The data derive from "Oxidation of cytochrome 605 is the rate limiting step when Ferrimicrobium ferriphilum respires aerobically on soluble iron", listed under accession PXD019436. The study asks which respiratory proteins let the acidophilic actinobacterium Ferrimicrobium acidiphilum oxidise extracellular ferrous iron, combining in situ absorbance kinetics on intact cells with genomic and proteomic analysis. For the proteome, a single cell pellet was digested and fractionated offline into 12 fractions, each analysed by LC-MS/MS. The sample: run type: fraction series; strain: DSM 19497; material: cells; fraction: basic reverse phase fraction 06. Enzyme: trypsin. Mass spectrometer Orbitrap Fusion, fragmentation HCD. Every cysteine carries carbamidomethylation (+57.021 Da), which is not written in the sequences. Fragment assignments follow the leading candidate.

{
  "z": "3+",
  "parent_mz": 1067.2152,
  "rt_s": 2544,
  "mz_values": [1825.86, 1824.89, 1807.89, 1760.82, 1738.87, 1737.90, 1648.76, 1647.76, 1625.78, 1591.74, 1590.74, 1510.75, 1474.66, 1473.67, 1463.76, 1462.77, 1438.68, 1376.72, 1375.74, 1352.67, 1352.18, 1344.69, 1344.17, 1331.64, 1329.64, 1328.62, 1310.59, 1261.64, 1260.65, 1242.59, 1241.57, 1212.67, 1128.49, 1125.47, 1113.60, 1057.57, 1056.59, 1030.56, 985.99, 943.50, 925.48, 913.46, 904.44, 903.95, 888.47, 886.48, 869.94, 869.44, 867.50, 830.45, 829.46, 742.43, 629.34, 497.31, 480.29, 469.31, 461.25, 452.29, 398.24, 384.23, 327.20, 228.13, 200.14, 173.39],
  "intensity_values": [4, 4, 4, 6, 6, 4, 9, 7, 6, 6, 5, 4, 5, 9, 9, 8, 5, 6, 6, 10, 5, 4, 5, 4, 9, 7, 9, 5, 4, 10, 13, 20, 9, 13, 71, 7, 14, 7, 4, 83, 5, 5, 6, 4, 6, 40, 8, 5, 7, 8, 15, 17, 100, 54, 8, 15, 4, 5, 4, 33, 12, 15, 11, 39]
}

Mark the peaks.
461.25 -> y4; 629.34 -> y6; 742.43 -> y7; 829.46 -> y8; 886.48 -> y9; 943.50 -> y10; 1056.59 -> y11; 1113.60 -> y12; 1212.67 -> y13; 1375.74 -> y14; 1462.77 -> y15; 1352.18 -> y26 2+; 228.13 -> b2; 327.20 -> b3; 384.23 -> b4; 497.31 -> b5; 867.50 -> b9; 1030.56 -> b10; 1260.65 -> b12; 1510.75 -> b14; 1824.89 -> b17; 869.44 -> y9-NH3; 480.29 -> b5-NH3; 1807.89 -> b17-NH3; 200.14 -> a2; 469.31 -> a5; 1261.64 -> b12 iso1; 1352.67 -> y26 2+ iso1; 1463.76 -> y15 iso1

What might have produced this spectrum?
NIVGIPTTAYTESYNLSYVGIGGSIPASAQR
Confidence: 99%

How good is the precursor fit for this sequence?
From the calculated m/z, 1067.2138, an error of +1.3 ppm follows.

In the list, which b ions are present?
b2, b3, b4, b5, b9, b10, b12, b14 and b17.

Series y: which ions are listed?
y4, y6, y7, y8, y9, y10, y11, y12, y13, y14, y15 and y26.

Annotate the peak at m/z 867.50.
m/z 867.50 is b9: the first 9 residues (NIVGIPTTA), charge 1+.